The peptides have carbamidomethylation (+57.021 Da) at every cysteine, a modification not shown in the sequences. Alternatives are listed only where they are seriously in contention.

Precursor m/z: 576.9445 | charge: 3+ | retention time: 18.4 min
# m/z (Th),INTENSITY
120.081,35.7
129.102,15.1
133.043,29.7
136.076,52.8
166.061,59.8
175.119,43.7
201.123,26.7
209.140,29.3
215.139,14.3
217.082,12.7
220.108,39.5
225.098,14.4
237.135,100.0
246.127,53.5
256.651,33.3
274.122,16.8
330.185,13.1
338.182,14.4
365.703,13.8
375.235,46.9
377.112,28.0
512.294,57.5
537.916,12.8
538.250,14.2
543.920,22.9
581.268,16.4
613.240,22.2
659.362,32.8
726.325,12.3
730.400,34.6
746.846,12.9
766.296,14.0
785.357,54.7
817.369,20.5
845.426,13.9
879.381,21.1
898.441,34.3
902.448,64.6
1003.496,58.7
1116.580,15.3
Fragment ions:
120.081,immonium F
133.043,immonium C(cam)
175.119,y1
201.123,internal SL
209.140,a2
215.139,internal LT
217.082,internal SE
225.098,internal HS
237.135,b2
246.127,internal CL-CO
256.651,y4 2+
274.122,internal CL
330.185,y5 2+
338.182,internal HSL
365.703,y6 2+
375.235,y3
377.112,internal SEC
512.294,y4
543.920,y14 3+
613.240,b5
659.362,y5
726.325,b6
730.400,y6
746.846,y13 2+
845.426,y7
902.448,y8
1003.496,y9
1116.580,y10
Match: VHSECLTGDAFHSLR
How sure: 0.99
Lower-ranked matches: n/a
Formula: C73H113N23O24S | Calculated monoisotopic mass: 1727.8050 Da | Intensity explained: 71% | Source protein: Riboflavin biosynthesis protein RibBA (ribBA, A3DBL8) | Residues: 253-267 | Protein's organism: Acetivibrio thermocellus | Observed mass: 1727.812 Da | Stretches of unproven order: S3-C5, S13-L14

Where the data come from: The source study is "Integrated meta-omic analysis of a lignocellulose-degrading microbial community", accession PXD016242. Conditions of this sample: organism: SEM1b microbial consortium (Ruminiclostridium thermocellum, Coprothermobacter proteolyticus, Methanothermobacter thermautotrophicus and others); material: cells from culture; medium: spruce cellulose medium; time: 38 h. Digest: trypsin. Spectra were recorded on Q Exactive using HCD fragmentation.